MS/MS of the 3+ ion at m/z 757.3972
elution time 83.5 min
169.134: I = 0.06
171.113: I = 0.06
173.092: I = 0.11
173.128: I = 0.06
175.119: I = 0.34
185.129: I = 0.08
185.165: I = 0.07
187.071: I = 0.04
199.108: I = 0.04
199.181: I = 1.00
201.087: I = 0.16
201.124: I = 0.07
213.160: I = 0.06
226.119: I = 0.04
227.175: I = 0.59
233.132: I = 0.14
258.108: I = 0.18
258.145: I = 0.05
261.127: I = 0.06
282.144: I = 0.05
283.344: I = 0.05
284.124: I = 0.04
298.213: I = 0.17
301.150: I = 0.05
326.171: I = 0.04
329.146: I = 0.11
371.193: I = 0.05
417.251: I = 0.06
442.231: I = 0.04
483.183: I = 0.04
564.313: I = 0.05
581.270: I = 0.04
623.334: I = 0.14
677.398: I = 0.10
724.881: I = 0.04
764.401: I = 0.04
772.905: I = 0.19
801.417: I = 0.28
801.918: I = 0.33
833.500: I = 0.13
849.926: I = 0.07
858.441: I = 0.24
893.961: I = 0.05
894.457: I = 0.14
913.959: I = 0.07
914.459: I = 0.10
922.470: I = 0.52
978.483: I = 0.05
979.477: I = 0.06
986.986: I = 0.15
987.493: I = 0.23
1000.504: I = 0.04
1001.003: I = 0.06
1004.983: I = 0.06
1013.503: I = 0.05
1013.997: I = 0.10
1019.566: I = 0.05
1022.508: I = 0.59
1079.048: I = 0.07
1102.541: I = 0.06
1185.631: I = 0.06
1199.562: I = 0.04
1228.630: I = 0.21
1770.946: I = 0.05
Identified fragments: 175.119 (y1); 564.313 (y4); 677.398 (y5); 833.500 (y6); 1019.566 (y8); 623.334 (y10(2+)); 772.905 (y13(2+)); 801.417 (y14(2+)); 858.441 (y15(2+)); 893.961 (y16(2+)); 922.470 (y17(2+)); 986.986 (y18(2+)); 1022.508 (y19(2+)); 1079.048 (y20(2+)); 227.175 (b2); 298.213 (b3); 1228.630 (y10-NH3); 764.401 (y13-NH3(2+)); 849.926 (y15-NH3(2+)); 913.959 (y17-NH3(2+)); 978.483 (y18-NH3(2+)); 1013.503 (y19-H2O(2+)); 1013.997 (y19-NH3(2+)); 199.181 (a2); 171.113 (internal PT-CO); 173.092 (internal AE-CO); 185.129 (internal IA); 187.071 (internal EG); 199.108 (internal PT); 201.087 (internal AE); 258.108 (internal AEG); 329.146 (internal AEGA); 371.193 (internal IAEG); 801.918 (y14(2+) isotope); 914.459 (y17-NH3(2+) isotope); 987.493 (y18(2+) isotope)
Possible peptides:
- IIAEGANGPTTPEADRIFLER | 99%
PTMs: none
Molecular formula: C99H160N28O33
Calculated mass: 2269.1703 Da
Precursor error: -0.2 ppm
Explained intensity: 80%
Backbone bonds with an ion: 14 of 20
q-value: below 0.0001
Protein match: Glutamate dehydrogenase 1, mitochondrial (LOC127361278, A0A8P4K0K0)
Taxon: Dicentrarchus labrax
Stretches of unproven order: P9-T11, P12-E13, A14-D15, F18-E20

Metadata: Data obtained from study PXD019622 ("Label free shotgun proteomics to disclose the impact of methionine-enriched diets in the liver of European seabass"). In terms of species, the sample is from Dicentrarchus labrax. Cleaved with trypsin. Note that the instrument was Q Exactive.